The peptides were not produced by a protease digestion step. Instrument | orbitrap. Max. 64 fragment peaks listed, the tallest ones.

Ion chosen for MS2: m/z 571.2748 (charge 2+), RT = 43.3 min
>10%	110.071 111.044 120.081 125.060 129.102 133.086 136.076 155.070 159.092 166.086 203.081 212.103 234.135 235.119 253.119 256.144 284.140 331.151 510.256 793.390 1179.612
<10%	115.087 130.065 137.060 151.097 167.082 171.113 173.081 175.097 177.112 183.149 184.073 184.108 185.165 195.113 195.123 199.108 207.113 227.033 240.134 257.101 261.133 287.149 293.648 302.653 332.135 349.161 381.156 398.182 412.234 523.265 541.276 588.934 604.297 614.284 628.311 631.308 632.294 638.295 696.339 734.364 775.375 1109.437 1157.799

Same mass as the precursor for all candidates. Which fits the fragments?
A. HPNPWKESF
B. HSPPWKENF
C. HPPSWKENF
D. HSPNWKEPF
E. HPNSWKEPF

Answer A: HPNPWKESF.

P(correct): 99%
Fragment annotation: {"110.07": "immonium H", "120.08": "immonium F", "159.09": "immonium W", "166.09": "y(1)", "235.12": "b(2)", "253.12": "y(2)", "331.15": "b(3)-18", "332.14": "b(3)-17", "349.16": "b(3)", "398.18": "internal NPW", "412.23": "internal PWK", "510.26": "y(4)", "541.28": "internal PWKE", "604.30": "a(5)", "614.28": "b(5)-18", "628.31": "internal PWKES", "632.29": "b(5)", "696.34": "y(5)", "775.38": "y(6)-18", "793.39": "y(6)"}